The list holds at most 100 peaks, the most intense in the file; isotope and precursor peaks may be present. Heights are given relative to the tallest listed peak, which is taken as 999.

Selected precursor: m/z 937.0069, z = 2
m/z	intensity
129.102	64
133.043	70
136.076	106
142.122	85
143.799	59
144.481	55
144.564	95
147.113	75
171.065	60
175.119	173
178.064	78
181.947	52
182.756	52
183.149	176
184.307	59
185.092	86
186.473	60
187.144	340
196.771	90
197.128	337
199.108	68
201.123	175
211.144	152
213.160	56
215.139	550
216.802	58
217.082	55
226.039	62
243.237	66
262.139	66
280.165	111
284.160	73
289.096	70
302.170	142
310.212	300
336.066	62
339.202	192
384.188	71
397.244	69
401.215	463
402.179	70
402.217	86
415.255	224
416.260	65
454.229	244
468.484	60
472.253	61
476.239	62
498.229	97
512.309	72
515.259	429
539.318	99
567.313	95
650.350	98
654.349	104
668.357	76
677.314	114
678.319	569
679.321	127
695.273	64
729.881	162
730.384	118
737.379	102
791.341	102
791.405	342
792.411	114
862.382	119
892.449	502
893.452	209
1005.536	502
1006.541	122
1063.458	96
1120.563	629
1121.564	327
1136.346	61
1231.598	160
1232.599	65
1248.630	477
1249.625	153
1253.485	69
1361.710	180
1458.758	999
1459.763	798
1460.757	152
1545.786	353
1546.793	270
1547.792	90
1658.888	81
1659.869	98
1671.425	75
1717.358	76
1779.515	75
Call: ITISPLQDLTLYNPER
Assignment confidence: 99%
Competing matches: nothing close
Mods: none; Chemical formula: C84H137N21O27; Monoisotopic mass: 1871.9993 Da; Bonds covered: 13 of 15; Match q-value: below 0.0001; Precursor neutral mass: 1871.999 Da
Marked peaks: 136.08 [Y immonium]; 175.12 [y1]; 183.15 [int(PL-CO)]; 185.09 [int(SP)]; 187.14 [a2]; 197.13 [b2-H2O]; 201.12 [int(IS)]; 211.14 [int(PL)]; 215.14 [b2]; 284.16 [int(TIS-H2O)]; 302.17 [int(TIS)]; 310.21 [b3-H2O]; 339.20 [int(PLQ)]; 384.19 [y3-NH3]; 397.24 [b4-H2O]; 401.22 [y3]; 402.22 [y3+i]; 415.26 [b4]; 416.26 [b4+i]; 454.23 [int(PLQD)]; 498.23 [y4-NH3]; 512.31 [b5]; 515.26 [y4]; 567.31 [int(PLQDL)]; 668.36 [int(PLQDLT)]; 678.32 [y5]; 679.32 [y5+i]; 729.88 [y12²⁺]; 730.38 [y12²⁺+i]; 791.41 [y6]; 792.41 [y6+i]; 892.45 [y7]; 893.45 [y7+i]; 1005.54 [y8]; 1006.54 [y8+i]; 1120.56 [y9]; 1121.56 [y9+i]; 1231.60 [y10-NH3]; 1232.60 [y10-NH3+i]; 1248.63 [y10]; 1249.63 [y10+i]; 1361.71 [y11]; 1458.76 [y12]; 1459.76 [y12+i]; 1460.76 [y12+2i]; 1545.79 [y13]; 1546.79 [y13+i]; 1547.79 [y13+2i]; 1658.89 [y14]

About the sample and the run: The sample was obtained from Dicentrarchus labrax. Recorded for this sample: material: liver; time: 85 days of feeding. Peptides were generated by digestion with trypsin. Source instrument: Q Exactive.